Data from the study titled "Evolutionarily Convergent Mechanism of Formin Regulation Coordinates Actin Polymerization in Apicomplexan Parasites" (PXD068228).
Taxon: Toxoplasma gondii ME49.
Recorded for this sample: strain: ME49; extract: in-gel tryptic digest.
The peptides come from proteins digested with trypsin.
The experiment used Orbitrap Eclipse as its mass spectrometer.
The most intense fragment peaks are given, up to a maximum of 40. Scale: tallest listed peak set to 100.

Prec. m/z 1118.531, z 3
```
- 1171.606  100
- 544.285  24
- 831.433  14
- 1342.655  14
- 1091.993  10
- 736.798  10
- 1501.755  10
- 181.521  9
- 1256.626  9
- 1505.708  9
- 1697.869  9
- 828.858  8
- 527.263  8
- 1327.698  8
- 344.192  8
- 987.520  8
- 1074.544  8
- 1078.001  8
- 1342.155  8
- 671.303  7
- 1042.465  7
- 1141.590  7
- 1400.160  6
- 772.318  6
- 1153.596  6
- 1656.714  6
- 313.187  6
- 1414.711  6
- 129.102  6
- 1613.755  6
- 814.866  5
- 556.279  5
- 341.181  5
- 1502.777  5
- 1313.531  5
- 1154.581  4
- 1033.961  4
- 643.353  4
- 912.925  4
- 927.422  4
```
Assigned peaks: [(544.285, "y6"), (643.353, "y7 +V"), (831.433, "y9 +ST"), (987.520, "y11 +GV"), (1074.544, "y12 +S"), (1171.606, "y13 +P"), (1327.698, "y15 +GV"), (1414.711, "y16 +S"), (1501.755, "y17 +S"), (1697.869, "y19 +PV"), (1141.590, "y24++"), (1342.155, "y28++"), (1505.708, "y31++ +PDD"), (344.192, "b4"), (556.279, "b6 +PD"), (671.303, "b7 +D"), (736.798, "b14++"), (772.318, "b15++ +A"), (1656.714, "b16 +L"), (828.858, "b16++"), (1042.465, "b21++"), (1091.993, "b22++ +V"), (527.263, "y6-NH3"), (1153.596, "y13-H2O"), (1154.581, "y13-NH3"), (1033.961, "b21-NH3++"), (341.181, "int SGVP"), (1342.655, "y28++ 13C")]
Possible sequences:
  KGSAPDDGDNDREDALPVSSGVPSGVSTVPTGGGR	99%
Modifications: none
Formula: C136H221N43O56
Theoretical neutral mass: 3352.5767 Da
Intensity explained: 82%
Protein: Helicase associated domain (Ha2) protein (TGME49_318440, A0A125YMN8)
Location: 96-130
Species: Toxoplasma gondii
Neutral mass: 3352.571 Da
Order not shown by the fragments: K1-A4, P5-D6, G8-D11, R12-D14, P17-V18, G25-V26, S27-T28, P30-R35